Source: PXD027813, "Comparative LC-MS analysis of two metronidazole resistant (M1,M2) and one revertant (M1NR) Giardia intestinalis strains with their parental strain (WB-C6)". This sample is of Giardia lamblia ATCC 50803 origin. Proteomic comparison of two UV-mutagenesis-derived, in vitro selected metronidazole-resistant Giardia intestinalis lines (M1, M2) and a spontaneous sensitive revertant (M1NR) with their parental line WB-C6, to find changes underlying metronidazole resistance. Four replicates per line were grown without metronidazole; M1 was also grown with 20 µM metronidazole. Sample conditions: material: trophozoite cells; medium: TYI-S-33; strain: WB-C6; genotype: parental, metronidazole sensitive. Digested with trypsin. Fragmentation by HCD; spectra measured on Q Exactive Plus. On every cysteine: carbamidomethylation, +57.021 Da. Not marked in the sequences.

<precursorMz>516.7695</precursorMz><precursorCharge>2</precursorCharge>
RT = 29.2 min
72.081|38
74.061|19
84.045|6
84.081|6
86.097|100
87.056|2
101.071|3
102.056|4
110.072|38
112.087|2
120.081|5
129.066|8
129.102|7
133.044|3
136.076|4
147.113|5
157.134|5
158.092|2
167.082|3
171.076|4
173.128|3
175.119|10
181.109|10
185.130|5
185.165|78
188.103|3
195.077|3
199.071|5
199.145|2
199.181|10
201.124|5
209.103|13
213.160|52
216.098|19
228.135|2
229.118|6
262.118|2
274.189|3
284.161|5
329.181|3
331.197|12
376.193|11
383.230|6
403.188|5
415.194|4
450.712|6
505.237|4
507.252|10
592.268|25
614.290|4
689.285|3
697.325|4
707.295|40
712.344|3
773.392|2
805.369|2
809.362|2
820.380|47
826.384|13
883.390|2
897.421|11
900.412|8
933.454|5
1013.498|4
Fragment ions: Imm-V = 72.081 | Imm-E-H2O = 84.045 | Imm-L/I = 86.097 | Imm-E = 102.056 | Imm-R-NH3 = 112.087 | y1-NH3 = 158.092 | y1 = 175.119 | a2 = 185.165 | internal ID-CO = 201.124 | b2 = 213.160 | internal ID = 229.118 | y4 = 376.193 | y5 = 505.237 | y6 = 592.268 | y7-H2O = 689.285 | y7 = 707.295 | y8 = 820.380
Interpretation: VLIDSEGGSR [99%]
Chemical formula: C42H73N13O17
Precursor error: -0.3 ppm
Backbone bonds with an ion: 6 of 9
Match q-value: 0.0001
Species: Giardia intestinalis
Observed mass: 1031.524 Da